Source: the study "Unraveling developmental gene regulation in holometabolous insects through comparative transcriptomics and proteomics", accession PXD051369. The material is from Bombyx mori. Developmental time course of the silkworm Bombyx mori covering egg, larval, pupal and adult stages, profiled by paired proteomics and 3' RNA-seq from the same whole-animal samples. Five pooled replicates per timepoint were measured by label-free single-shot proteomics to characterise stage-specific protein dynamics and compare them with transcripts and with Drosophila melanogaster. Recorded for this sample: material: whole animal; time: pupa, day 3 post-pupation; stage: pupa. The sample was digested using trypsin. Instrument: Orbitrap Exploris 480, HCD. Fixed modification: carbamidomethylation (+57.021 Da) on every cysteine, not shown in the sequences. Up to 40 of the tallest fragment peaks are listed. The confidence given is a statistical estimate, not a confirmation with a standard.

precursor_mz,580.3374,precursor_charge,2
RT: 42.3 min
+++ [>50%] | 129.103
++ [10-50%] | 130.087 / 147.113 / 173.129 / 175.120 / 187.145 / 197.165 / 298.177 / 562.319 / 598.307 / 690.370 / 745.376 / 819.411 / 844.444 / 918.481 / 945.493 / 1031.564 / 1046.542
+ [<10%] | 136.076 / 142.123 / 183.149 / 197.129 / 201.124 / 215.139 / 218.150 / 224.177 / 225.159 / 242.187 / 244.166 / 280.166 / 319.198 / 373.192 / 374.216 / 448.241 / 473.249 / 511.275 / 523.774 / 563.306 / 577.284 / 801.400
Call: KLVEIEETAK (90%)
Formula: C51H90N12O18; Intensity explained: 50%; Neutral mass: 1158.660 Da; Order taken from the database: none
Peak assignments:
m/z 129.103: y1-H2O
m/z 918.481: y8
m/z 1031.564: y9
m/z 819.411: y7
m/z 147.113: y1
m/z 130.087: y1-NH3
m/z 690.370: y6
m/z 319.198: y3
m/z 577.284: y5
m/z 448.241: y4
m/z 242.187: b2
m/z 224.177: b2-H2O
m/z 218.150: y2
m/z 201.124: y2-NH3
m/z 225.159: b2-NH3
m/z 801.400: y7-H2O
Likely interfering peptide: ITTVFSHAQR/2 at m/z 580.31, with y1 175.120, b2 215.139, y3 374.216, y4 511.275, y5 598.307, y6 745.376, y7 844.444, y8 945.493, y9 1046.542